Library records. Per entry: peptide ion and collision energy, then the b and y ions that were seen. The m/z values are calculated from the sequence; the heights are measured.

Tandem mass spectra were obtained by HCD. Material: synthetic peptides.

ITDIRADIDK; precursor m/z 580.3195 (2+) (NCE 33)
147.113 51 y1
215.139 13 b2
262.140 47 y2
330.166 9 b3
375.224 25 y3
393.211 1 b7^2
415.740 55 y7^2
473.254 6 y8^2
490.251 3 y4
523.777 34 y9^2
561.288 5 y5
599.351 6 b5
670.388 1 b6
717.389 8 y6
785.415 100 b7
830.473 50 y7
898.499 16 b8
945.500 44 y8
1013.526 57 b9
1046.548 58 y9

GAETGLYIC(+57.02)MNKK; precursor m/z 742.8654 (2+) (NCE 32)
129.066 33 b2
147.113 17 y1
258.108 24 b3
389.251 15 y3
416.178 20 b5
520.291 20 y4
563.791 12 y9^2
614.315 40 y10^2
680.322 64 y5
692.325 13 b7
793.406 55 y6
956.469 100 y7
1069.553 22 y8
1126.575 63 y9
1227.622 41 y10

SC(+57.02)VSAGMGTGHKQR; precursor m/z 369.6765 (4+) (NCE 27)
175.119 9 y1
248.070 13 b2
284.669 8 y4^2
303.178 6 y2
313.180 16 y5^2
347.138 9 b3
363.704 12 y6^2
392.215 100 y7^2
431.272 12 y3
434.170 8 b4
457.735 20 y8^2
486.246 26 y9^2
505.208 2 b5
521.764 3 y10^2
565.280 5 y11^2
568.331 5 y4
625.353 12 y5
726.401 1 y6
783.422 8 y7

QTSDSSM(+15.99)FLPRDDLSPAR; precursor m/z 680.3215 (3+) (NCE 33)
175.119 84 y1
230.114 13 b2
272.166 5 y5^2
343.209 7 y3
430.241 7 y4
465.244 5 y8^2
513.770 100 y9^2
543.325 63 y5
570.312 34 y10^2
643.846 45 y11^2
658.352 28 y6
717.364 22 y12^2
760.880 22 y13^2
804.396 26 y14^2
861.909 10 y15^2
905.425 18 y16^2

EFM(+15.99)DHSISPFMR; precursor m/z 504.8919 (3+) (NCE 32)
175.119 11 y1
227.118 1 y3^2
275.644 43 y4^2
277.118 1 b2
306.159 12 y2
319.160 8 y5^2
453.228 33 y3
487.747 5 y8^2
545.261 5 y9^2
550.281 100 y4
618.779 13 y10^2
637.313 43 y5
676.240 1 b5
692.313 4 y11^2
750.397 8 y6
763.272 1 b6
837.429 10 y7
876.356 1 b7
963.388 1 b8
1089.515 1 y9